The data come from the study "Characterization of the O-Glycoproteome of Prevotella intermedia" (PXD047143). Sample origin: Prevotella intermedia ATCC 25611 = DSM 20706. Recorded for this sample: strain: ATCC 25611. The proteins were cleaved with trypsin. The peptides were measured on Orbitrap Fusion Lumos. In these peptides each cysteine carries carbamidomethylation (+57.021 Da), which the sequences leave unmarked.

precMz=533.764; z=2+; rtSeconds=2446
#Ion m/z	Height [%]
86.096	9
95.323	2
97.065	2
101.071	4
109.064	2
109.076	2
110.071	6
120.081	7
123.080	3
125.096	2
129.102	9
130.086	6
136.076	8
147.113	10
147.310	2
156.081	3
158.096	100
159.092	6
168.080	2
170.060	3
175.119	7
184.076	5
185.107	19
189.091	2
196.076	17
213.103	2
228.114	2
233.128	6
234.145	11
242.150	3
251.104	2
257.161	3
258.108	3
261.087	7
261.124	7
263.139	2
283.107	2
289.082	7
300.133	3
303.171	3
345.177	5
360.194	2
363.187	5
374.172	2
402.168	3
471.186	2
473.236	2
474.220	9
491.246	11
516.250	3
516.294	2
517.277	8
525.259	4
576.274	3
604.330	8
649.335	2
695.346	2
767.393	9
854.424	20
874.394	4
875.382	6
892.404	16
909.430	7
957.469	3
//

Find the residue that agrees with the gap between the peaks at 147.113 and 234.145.
The gap is 87.032, which matches serine (S), residue mass 87.032.

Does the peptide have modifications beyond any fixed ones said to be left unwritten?
Yes, it has an acetaldehyde adduct on the N-terminus.

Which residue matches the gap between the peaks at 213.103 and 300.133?
Measured gap 87.030 versus residue mass 87.032: a match to serine (S).

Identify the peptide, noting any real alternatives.
- (+26)-WSYLQESK	highly likely

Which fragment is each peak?
86.096 immonium L/I, 101.071 immonium Q, 129.102 y1-H2O, 130.086 y1-NH3, 136.076 immonium Y, 147.113 y1, 159.092 immonium W, 185.107 a1, 213.103 b1, 234.145 y2, 300.133 b2, 345.177 y3-H2O, 363.187 y3, 473.236 y4-H2O, 474.220 y4-NH3, 491.246 y4, 604.330 y5, 767.393 y6, 854.424 y7

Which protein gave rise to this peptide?
Thiol:disulfide interchange protein DsbD (PIOMA14_I_1931, A0A0T7AN77), residues 650 to 657; it is shared, with other genes numbering 12.

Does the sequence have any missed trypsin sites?
No missed sites.

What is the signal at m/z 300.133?
The ion at m/z 300.133 is b2, corresponding to the first 2 residues (WS), charge 1+.